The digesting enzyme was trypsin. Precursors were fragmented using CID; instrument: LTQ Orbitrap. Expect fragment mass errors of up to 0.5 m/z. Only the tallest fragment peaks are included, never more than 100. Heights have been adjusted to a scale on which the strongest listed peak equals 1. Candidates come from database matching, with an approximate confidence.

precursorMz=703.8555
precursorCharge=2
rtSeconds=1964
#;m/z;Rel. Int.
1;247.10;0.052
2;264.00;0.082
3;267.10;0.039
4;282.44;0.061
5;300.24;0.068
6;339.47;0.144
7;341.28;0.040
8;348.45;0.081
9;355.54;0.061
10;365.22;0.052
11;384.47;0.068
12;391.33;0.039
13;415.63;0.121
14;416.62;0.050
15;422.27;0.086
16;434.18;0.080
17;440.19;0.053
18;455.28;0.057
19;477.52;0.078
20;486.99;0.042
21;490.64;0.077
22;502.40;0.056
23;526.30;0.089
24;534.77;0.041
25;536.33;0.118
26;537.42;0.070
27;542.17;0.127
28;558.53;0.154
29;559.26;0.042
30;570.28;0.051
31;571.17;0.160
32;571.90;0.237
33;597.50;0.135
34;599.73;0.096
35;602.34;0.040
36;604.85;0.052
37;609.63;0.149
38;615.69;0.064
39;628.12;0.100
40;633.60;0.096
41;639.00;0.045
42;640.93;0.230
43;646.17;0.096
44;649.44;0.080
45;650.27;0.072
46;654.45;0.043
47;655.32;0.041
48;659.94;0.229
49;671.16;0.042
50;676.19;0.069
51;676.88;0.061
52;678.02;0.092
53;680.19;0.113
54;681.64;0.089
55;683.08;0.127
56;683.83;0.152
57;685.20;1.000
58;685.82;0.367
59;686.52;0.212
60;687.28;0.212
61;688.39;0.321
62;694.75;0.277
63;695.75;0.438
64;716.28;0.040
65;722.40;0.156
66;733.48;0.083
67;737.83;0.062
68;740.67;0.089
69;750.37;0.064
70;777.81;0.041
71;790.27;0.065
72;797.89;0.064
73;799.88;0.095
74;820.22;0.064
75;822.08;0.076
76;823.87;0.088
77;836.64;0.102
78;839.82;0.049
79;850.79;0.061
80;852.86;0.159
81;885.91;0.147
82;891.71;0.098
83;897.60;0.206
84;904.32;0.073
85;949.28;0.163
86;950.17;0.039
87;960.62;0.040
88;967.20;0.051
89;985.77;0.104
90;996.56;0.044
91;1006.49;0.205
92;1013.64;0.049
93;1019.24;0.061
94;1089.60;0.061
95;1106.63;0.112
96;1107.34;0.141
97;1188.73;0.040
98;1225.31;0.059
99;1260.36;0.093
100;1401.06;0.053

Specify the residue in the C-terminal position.
Lysine, K.

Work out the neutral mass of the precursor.
1405.696 Da, i.e. (m/z − 1.00728) × 2.

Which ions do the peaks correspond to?
m/z 722.40: y6
m/z 949.28: y8
m/z 1006.49: y9
m/z 1107.34: y10
m/z 646.17: y12++
m/z 571.17: b6
m/z 685.20: b7
m/z 1260.36: b12
m/z 1089.60: y10-H2O
m/z 440.19: b5-H2O
m/z 694.75: precursor-H2O++
m/z 695.75: precursor-NH3++
m/z 950.17: y8 iso1

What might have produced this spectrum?
  DPSTGLNLFNSNK, 99%

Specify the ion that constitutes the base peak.
That's b7 at m/z 685.20, in other words the first 7 residues (DPSTGLN), charge 1+.

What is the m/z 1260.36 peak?
The signal at m/z 1260.36 corresponds to b12, namely the first 12 residues (DPSTGLNLFNSN), charge 1+.